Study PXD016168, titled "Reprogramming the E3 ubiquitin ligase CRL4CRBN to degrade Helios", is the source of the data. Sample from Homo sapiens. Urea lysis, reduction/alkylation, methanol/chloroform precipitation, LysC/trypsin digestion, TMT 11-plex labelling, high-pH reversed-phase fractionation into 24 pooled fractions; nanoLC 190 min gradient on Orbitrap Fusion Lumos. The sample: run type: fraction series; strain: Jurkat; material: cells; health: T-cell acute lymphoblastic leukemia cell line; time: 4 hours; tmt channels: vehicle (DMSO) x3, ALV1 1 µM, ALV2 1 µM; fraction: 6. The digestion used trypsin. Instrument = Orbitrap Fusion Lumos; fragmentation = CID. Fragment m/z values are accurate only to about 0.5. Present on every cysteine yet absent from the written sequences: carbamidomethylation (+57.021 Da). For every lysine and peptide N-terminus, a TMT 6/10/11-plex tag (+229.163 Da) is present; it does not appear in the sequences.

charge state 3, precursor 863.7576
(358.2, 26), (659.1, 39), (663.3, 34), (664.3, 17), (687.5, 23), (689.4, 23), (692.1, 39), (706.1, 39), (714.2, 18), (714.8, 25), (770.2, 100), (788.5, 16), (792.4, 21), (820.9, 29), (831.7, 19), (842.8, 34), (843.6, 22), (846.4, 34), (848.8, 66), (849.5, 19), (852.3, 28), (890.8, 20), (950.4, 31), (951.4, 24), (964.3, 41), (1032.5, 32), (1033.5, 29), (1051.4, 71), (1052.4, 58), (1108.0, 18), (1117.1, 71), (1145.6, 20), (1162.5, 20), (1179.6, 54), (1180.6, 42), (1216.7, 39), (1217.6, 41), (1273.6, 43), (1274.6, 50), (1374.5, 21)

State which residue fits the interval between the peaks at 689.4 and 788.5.
Subtraction gives 99.1, which matches the residue mass of valine (V) (99.1).

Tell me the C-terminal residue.
R = arginine.

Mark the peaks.
663.3 → y6+
792.4 → y7+ +E
950.4 → y9+ +SA
1051.4 → y10+ +T
659.1 → y12++ +HQ
687.5 → y13++ +G
358.2 → b1+ +Q
689.4 → b4+ +PYA
788.5 → b5+ +V
1032.5 → b7+ +S[+27.9949]E
1145.6 → b8+ +L
1216.7 → b9+ +A
1273.6 → b10+ +G
706.1 → b11++ +H
770.2 → b12++ +Q
964.3 → b16++
1162.5 → y11-NH3+
1179.6 → y11+ or b20++
664.3 → y6+ iso1
951.4 → y9+ iso1
1052.4 → y10+ iso1

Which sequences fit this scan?
QPYAVS[+27.9949]ELAGHQTSAESWGTGR
P(correct): 90%